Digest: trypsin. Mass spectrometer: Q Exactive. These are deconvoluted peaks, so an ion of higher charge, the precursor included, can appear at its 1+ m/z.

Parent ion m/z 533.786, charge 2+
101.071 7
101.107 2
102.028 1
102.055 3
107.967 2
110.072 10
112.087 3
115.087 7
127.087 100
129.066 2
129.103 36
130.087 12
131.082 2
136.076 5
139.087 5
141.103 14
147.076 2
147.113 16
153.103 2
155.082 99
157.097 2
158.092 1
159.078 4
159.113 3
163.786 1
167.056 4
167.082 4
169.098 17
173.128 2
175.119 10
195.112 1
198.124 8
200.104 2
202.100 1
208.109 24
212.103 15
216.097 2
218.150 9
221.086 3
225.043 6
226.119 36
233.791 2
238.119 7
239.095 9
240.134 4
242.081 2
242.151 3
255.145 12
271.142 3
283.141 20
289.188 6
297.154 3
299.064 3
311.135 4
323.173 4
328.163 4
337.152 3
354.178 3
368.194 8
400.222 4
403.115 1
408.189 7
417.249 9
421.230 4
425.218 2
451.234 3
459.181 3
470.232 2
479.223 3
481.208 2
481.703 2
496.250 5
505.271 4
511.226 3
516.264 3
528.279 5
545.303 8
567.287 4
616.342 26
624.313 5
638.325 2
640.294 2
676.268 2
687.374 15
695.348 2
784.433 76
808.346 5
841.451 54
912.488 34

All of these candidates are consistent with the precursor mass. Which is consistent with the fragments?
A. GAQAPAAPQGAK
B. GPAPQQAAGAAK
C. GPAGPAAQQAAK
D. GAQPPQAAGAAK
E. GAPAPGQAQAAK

Pick C, GPAGPAAQQAAK.

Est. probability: 99%
Peak assignments:
| m/z | ion |
|---|---|
| 147.113 | y1 |
| 218.150 | y2 |
| 289.188 | y3 |
| 417.249 | y4 |
| 545.303 | y5 |
| 616.342 | y6 |
| 687.374 | y7 |
| 784.433 | y8 |
| 841.451 | y9 |
| 421.230 | y9++ |
| 912.488 | y10 |
| 505.271 | y11++ |
| 155.082 | b2 |
| 226.119 | b3 |
| 283.141 | b4 |
| 451.234 | b6 |
| 129.103 | y1-H2O |
| 130.087 | y1-NH3 |
| 400.222 | y4-NH3 |
| 528.279 | y5-NH3 |
| 208.109 | b3-H2O |
| 127.087 | a2 |
| 198.124 | a3 |
| 255.145 | a4 |
| 129.066 | AG internal |
| 141.103 | PA-CO internal |
| 169.098 | PA internal |
| 200.104 | AQ internal |
| 240.134 | PAA internal |
| 271.142 | AAQ internal |
| 297.154 | AGPA internal |
| 323.173 | PAGP internal |
| 328.163 | AQQ internal |
| 368.194 | PAAQ internal |
| 496.250 | PAAQQ internal |
| 567.287 | PAAQQA internal |
| 101.071 | imm. Q |
| 101.107 | imm. K |